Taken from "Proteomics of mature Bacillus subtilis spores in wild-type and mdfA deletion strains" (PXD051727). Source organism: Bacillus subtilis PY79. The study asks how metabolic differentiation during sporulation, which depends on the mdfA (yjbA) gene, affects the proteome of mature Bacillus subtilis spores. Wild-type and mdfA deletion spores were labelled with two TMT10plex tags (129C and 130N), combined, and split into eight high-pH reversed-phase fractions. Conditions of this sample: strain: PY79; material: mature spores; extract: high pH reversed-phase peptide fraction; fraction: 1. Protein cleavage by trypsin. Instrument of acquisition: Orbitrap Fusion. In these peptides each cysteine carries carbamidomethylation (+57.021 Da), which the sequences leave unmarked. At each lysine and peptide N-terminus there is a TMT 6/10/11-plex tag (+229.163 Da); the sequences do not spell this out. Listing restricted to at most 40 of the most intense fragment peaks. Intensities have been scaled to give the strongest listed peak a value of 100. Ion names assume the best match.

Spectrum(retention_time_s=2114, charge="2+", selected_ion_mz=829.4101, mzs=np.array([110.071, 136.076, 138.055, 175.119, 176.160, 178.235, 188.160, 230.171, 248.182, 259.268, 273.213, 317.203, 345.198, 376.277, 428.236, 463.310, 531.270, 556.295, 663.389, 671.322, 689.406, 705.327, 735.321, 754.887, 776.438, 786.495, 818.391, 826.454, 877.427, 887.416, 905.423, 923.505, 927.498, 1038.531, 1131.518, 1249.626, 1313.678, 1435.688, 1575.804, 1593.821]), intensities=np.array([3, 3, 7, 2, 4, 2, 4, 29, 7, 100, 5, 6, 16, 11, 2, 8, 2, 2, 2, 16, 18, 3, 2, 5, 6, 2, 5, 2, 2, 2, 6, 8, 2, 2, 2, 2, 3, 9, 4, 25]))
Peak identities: 376.277 (y1 +K) | 463.310 (y2 +S) | 689.406 (y4 +PE) | 776.438 (y5 +S) | 923.505 (y6 +F) | 1038.531 (y7 +D) | 345.198 (b1 +D) | 735.321 (b4 +M(+15.99)QD) | 1249.626 (y9-CH4SO) | 428.236 (b2-CH4SO) | 556.295 (b3-CH4SO) | 671.322 (b4-CH4SO) | 818.391 (b5-CH4SO) | 905.423 (b6-CH4SO) | 1131.518 (b8-CH4SO) | 317.203 (a1) | 230.171 (cleaved tag)
ID: DM(+15.99)QDFSPESK (prob. 99%)
PTMs: oxidation on M2; Molecular formula: C65[13C]8H114N14[15N]2O25S; Calculated mass: 1656.8071 Da; Error: -0.9 ppm; Intensity explained: 41%; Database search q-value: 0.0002; Source protein: HTH-type transcriptional regulator Xre (xre, P23789); Location: 82-91; Organism: Bacillus subtilis; Neutral mass: 1656.806 Da; Stretches of unproven order: M2-Q3, P7-E8